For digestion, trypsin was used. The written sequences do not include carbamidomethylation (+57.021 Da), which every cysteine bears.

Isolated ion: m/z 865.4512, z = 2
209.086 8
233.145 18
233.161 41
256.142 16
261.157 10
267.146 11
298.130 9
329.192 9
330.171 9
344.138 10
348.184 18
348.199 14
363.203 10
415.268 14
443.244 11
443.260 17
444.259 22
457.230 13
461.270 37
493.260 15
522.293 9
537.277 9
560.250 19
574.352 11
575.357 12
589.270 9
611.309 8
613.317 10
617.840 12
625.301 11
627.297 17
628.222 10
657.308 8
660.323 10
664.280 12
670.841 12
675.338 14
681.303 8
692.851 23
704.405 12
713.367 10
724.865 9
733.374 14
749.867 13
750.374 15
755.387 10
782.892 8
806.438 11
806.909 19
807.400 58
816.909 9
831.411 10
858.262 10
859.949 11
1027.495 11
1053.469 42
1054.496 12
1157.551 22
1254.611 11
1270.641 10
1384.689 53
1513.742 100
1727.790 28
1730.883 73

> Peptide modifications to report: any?
No, there is none to report.

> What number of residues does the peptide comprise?
14 amino acid residues.

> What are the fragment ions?
y4: 493.26
y7^2 +HPW: 457.23
y8 +N: 1027.50
b2 +FI: 261.16
b3 +S: 348.18
b4 +L: 461.27
b5 +L: 574.35
b11: 1384.69
b11^2: 692.85
b12 +E: 1513.74
b13^2 +V: 806.91
y13-H2O^2: 782.89
b4-H2O: 443.26
a2: 233.16
int. SLLE: 443.24

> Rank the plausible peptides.
FISLLENHPWFEVV
Certainty: firm, 99%

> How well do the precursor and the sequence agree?
Computed m/z 865.4510, giving +0.2 ppm error.

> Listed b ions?
b2, b3, b4, b5, b11, b12 and b13.